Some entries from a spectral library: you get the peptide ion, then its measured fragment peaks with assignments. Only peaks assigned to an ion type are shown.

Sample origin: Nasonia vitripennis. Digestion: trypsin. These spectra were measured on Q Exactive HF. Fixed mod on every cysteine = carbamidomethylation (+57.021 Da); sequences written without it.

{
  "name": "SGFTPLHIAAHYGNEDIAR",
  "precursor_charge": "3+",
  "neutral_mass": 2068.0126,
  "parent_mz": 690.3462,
  "peaks": [[145.060,7,"b2"],[172.071,10,"internal GN"],[175.119,38,"y1"],[221.127,10,"internal FT-CO"],[223.155,11,"internal LH-CO"],[246.155,7,"y2"],[249.122,18,"internal FT"],[251.150,19,"internal LH"],[292.129,44,"b3"],[306.147,7,"internal GFT"],[348.202,30,"internal PLH"],[359.240,28,"y3"],[375.164,14,"b4-H2O"],[393.174,25,"b4"],[461.290,10,"internal PLHI"],[474.267,12,"y4"],[532.327,11,"internal PLHIA"],[537.753,16,"y9++"],[566.802,11,"b11++"],[593.303,16,"y16+++"],[608.791,13,"y11++"],[665.332,24,"y12++"],[684.337,15,"precursor-H2O+++"],[684.669,24,"precursor-NH3+++"],[717.353,13,"y6"],[733.859,52,"b14++"],[774.373,88,"y7"],[790.401,19,"y14++"],[829.919,7,"y15-H2O++"],[830.425,10,"y15-H2O++ isotope"],[838.929,100,"y15++"],[889.451,25,"y16++"],[924.482,7,"b9"],[937.437,77,"y8"],[995.533,20,"b10"],[1074.497,27,"y9"],[1132.582,9,"b11"],[1145.534,27,"y10"],[1216.571,50,"y11"],[1329.645,18,"y12"]]
}
P(correct): 99%

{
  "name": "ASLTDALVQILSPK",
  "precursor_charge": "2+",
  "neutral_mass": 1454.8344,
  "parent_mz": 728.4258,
  "peaks": [[101.072,3,"Imm-Q"],[129.102,18,"y1-H2O"],[130.086,11,"y1-NH3"],[131.081,6,"a2"],[147.112,21,"y1"],[157.097,3,"internal SP-CO"],[159.076,13,"b2"],[185.091,6,"internal SP"],[185.128,6,"internal AL"],[185.165,6,"internal LV-CO"],[187.071,3,"internal DA"],[187.144,8,"internal LT-CO"],[197.127,8,"internal LT-H2O"],[199.180,19,"internal IL-CO"],[200.139,3,"internal VQ-CO"],[213.159,5,"internal LV"],[214.155,7,"internal QI-CO"],[215.139,18,"internal LT"],[217.081,6,"internal TD"],[226.154,9,"y2-H2O"],[227.176,10,"internal IL"],[228.134,9,"internal VQ"],[242.150,9,"internal QI"],[244.165,43,"y2"],[254.149,35,"b3-H2O"],[272.160,8,"b3"],[288.118,10,"internal TDA"],[300.154,7,"internal DAL"],[312.154,3,"internal LTD-H2O"],[313.187,3,"y3-H2O"],[330.166,3,"internal LTD"],[331.197,100,"y3"],[341.217,10,"internal LVQ"],[355.196,6,"b4-H2O"],[373.208,15,"b4"],[401.202,7,"internal LTDA"],[412.255,3,"internal ALVQ"],[444.282,11,"y4"],[470.223,15,"b5-H2O"],[557.365,15,"y5"],[559.267,8,"b6"],[654.340,9,"b7-H2O"],[668.396,8,"y6-NH3"],[672.360,7,"b7"],[685.424,28,"y6"],[753.418,6,"b8-H2O"],[784.492,55,"y7"],[897.577,30,"y8"],[1083.638,46,"y10"],[1184.687,44,"y11"]]
}
P(correct): 99%

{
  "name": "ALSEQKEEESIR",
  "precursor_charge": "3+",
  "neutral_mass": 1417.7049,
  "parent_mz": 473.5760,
  "peaks": [[101.071,13,"Imm-Q"],[102.055,7,"Imm-E"],[112.086,2,"Imm-R-NH3"],[157.133,100,"a2"],[158.092,3,"y1-NH3"],[173.129,6,"internal LS-CO"],[175.119,33,"y1"],[185.128,25,"b2"],[189.087,13,"internal SE-CO"],[201.123,8,"internal LS"],[217.082,15,"internal SE"],[244.163,4,"a3"],[257.158,3,"internal QK"],[288.200,4,"y2"],[345.139,7,"internal SEQ"],[375.235,15,"y3"],[386.201,2,"internal EQK"],[437.214,3,"y7-NH3++"],[445.731,6,"y7++"],[500.755,21,"y8-H2O++"],[501.251,27,"y8-NH3++"],[504.275,14,"y4"],[509.760,9,"y8++"],[565.278,9,"y9-H2O++"],[574.279,5,"y9++"],[608.792,8,"y10-H2O++"],[609.287,10,"y10-NH3++"],[615.302,3,"y5-H2O"],[617.798,77,"y10++"],[633.320,19,"y5"],[674.340,6,"y11++"],[744.350,5,"y6-H2O"],[762.361,34,"y6"],[890.457,21,"y7"],[1018.521,6,"y8"]]
}
P(correct): 99%